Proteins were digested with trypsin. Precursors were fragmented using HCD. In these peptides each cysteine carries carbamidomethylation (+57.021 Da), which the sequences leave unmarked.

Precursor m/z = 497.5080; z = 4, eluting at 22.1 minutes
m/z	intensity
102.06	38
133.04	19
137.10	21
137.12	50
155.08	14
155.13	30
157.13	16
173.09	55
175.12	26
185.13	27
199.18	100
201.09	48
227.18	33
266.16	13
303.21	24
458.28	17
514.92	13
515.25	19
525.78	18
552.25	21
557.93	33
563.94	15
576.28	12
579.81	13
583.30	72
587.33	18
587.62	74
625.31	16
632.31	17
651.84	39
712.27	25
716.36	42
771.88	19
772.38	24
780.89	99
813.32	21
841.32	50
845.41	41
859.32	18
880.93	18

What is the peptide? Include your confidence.
1) LLAEEEEEEKRQAEKR, 99%

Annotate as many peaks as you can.
175.12 -> y1; 303.21 -> y2; 458.28 -> y7++; 587.33 -> y9++; 651.84 -> y10++; 716.36 -> y11++; 780.89 -> y12++; 845.41 -> y13++; 563.94 -> y13+++; 880.93 -> y14++; 587.62 -> y14+++; 625.31 -> y15+++; 227.18 -> b2; 771.88 -> y12-H2O++; 199.18 -> a2; 157.13 -> internal LA-CO; 173.09 -> internal AE-CO; 185.13 -> internal LA; 201.09 -> internal AE; 102.06 -> E immonium; 772.38 -> y12-H2O++ 13C

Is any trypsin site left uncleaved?
3 missed: after K10, R11 and K15.